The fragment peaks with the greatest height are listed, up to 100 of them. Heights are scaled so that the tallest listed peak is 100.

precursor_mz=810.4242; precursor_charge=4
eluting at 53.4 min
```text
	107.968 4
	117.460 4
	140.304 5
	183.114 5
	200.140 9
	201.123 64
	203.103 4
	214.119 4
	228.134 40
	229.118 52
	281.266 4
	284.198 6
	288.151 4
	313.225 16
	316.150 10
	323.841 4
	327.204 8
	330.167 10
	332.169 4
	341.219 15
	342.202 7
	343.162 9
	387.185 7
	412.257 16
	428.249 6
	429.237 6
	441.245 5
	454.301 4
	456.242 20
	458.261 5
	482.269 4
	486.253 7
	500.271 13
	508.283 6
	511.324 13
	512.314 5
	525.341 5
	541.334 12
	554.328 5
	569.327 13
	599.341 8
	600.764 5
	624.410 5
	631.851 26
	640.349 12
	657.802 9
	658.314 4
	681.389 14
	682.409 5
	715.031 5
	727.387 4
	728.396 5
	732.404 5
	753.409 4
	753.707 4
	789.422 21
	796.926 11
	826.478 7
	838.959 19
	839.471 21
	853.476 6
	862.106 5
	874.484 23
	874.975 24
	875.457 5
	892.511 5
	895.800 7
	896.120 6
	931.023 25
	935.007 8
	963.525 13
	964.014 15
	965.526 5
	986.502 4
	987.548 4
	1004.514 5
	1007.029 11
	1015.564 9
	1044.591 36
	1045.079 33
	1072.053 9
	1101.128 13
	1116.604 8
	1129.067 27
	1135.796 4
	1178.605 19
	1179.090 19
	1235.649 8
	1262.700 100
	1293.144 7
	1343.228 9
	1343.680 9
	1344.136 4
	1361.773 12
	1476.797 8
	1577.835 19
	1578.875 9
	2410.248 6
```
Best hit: INVNITDIVDESGYIEALGKEAAAHAINAAR
Confidence in the match: 99%
Alternative assignments: none
Error: +1.5 ppm; Explained intensity: 19%; Bonds covered: 16 of 30; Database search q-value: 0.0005; Protein match: Band 7 protein (Celly_1033, F0REQ7); Residues: 181-211; Precursor neutral mass: 3237.668 Da; Termini: one end was not made by the enzyme
Annotated peaks: 200.140 [a2], 228.134 [b2], 327.204 [b3], 441.245 [b4], 554.328 [b5], 569.327 [y17+++], 640.349 [y13++], 732.404 [y15++], 796.926 [y16++], 853.476 [y17++], 862.106 [y25+++], 875.457 [b25+++], 895.800 [y26+++], 935.007 [y18++], 963.525 [y19++], 965.526 [y10], 1004.514 [y29+++], 1007.029 [y20++], 1129.067 [y22++], 1178.605 [y23++]

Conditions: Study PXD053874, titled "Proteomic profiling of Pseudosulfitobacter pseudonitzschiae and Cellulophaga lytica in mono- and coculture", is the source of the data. The study covers Cellulophaga lytica and Pseudosulfitobacter pseudonitzschiae. Experimental condition: material: cells from agar colonies; medium: RMAR agar (1.2% agar). The proteins were cleaved with trypsin. MS2 spectra: HCD, acquired on Orbitrap Exploris 480.